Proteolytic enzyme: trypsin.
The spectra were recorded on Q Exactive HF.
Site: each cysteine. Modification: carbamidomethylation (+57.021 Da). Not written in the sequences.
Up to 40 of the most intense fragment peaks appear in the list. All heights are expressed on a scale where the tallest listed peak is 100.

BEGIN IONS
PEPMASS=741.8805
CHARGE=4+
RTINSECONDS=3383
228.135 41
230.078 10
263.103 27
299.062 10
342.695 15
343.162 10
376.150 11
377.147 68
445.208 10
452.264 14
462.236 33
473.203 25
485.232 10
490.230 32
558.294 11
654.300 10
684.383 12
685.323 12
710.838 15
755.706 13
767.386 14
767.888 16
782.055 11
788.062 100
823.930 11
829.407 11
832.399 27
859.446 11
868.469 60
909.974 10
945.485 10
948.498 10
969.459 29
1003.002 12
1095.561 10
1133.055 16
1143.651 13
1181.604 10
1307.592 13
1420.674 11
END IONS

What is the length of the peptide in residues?
Peptide length = 25 residues.

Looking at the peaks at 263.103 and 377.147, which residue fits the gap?
Observed 114.044, residue mass 114.043, matched to asparagine (N).

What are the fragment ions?
m/z 228.135: internal-NI
m/z 230.078: internal-DN
m/z 263.103: b2
m/z 343.162: internal-DNI
m/z 376.150: internal-PYD
m/z 377.147: b3
m/z 462.236: a4
m/z 473.203: b4-NH3
m/z 485.232: y7++
m/z 490.230: b4
m/z 654.300: y10++
m/z 685.323: y5
m/z 710.838: y11++
m/z 755.706: y19+++
m/z 767.386: y12++
m/z 767.888: y12++ M+1
m/z 788.062: y20+++
m/z 823.930: y13++
m/z 832.399: y6
m/z 859.446: y14++
m/z 909.974: y15++
m/z 945.485: y16++
m/z 969.459: y7
m/z 1003.002: y17++
m/z 1133.055: y19++
m/z 1307.592: y10
m/z 1420.674: y11

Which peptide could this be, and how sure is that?
FDNIIPPYDATAILLNSHHFFTFDR
Conf.: confident, 99%

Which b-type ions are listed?
b2, b3 and b4.